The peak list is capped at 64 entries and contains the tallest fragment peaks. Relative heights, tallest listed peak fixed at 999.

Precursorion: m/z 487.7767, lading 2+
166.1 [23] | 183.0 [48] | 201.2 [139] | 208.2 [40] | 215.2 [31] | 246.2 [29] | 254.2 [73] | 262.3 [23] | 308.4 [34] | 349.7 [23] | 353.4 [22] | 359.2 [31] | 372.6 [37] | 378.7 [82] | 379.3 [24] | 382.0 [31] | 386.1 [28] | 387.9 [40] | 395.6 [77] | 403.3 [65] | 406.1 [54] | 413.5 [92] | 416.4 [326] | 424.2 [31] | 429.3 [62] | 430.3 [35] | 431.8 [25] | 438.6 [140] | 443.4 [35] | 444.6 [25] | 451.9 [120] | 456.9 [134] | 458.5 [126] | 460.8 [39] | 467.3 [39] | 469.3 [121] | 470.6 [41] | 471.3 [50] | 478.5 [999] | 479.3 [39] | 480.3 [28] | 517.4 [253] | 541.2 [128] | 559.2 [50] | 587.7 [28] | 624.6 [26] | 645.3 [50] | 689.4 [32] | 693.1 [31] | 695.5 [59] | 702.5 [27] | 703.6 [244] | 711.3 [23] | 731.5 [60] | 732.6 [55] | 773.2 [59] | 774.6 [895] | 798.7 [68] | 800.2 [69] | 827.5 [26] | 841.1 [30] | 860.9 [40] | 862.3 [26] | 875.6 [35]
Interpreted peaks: [(246.2, "y(2) +AR"), (416.4, "y(4) +GL"), (517.4, "y(5) +T"), (703.6, "y(6) +W"), (774.6, "y(7) +A"), (875.6, "y(8) +T"), (438.6, "y(8)^2+"), (201.2, "b(2) +VT"), (458.5, "b(4) +AW"), (254.2, "b(3)-H2O"), (541.2, "b(5)-H2O"), (478.5, "precursor-H2O^2+")]
Potential peptides:
1. VTAWTGLAR, probability 99%
PTMs: none | Formula: C44H71N13O12 | Theoretical neutral mass: 973.5345 Da | Matched intensity: 59% | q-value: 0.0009 | Protein's organism: Serendipita vermifera | Measured neutral mass: 973.539 Da

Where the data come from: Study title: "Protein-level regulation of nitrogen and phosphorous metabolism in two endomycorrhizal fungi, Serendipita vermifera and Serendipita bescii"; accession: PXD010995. The material is from Serendipita vermifera MAFF 305830. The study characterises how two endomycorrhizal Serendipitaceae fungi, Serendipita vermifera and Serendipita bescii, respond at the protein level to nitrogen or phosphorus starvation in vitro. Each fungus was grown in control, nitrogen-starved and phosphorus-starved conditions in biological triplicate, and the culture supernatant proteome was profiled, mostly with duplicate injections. Sample conditions: method: 2D LC-MS/MS, LTQ Orbitrap. The sample was digested using trypsin. Fragment tolerance: 0.5 m/z.